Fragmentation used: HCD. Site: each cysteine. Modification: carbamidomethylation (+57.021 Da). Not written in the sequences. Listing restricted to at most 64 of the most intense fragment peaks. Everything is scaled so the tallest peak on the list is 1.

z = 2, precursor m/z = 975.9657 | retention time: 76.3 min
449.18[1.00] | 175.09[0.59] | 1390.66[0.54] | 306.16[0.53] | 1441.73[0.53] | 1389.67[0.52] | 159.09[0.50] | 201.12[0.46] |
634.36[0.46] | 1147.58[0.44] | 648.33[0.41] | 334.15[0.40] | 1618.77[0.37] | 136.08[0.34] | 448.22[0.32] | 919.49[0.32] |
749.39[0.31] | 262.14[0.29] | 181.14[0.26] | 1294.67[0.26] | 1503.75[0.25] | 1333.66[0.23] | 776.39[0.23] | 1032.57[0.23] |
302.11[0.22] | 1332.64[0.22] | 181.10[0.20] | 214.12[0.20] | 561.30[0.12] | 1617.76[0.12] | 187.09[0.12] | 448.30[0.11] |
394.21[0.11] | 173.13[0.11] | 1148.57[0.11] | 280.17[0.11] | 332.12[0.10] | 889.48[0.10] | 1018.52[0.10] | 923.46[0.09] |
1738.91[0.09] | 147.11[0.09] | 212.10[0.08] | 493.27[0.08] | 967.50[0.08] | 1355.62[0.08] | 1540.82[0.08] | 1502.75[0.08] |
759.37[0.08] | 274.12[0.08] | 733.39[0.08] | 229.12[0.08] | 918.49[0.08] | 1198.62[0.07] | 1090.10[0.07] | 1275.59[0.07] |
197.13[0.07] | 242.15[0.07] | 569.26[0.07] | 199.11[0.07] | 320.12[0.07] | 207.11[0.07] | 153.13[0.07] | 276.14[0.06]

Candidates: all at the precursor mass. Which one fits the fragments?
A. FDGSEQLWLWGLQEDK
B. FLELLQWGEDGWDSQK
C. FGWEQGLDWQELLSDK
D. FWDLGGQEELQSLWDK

The answer is D.

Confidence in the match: 99%
Fragment assignments:
147.11: y1
159.09: imm(W)
173.13: int. SL-28
201.12: int. SL
229.12: int. DL
242.15: int. LQ
262.14: y2
274.12: int. WD-28
302.11: int. WD
306.16: a2
334.15: b2
448.22: y3
449.18: b3
561.30: y4
648.33: y5
759.37: y6-17
776.39: y6
889.48: y7
1018.52: y8
1332.64: y11
1389.67: y12
1390.66: y12 iso1
1502.75: y13
1617.76: y14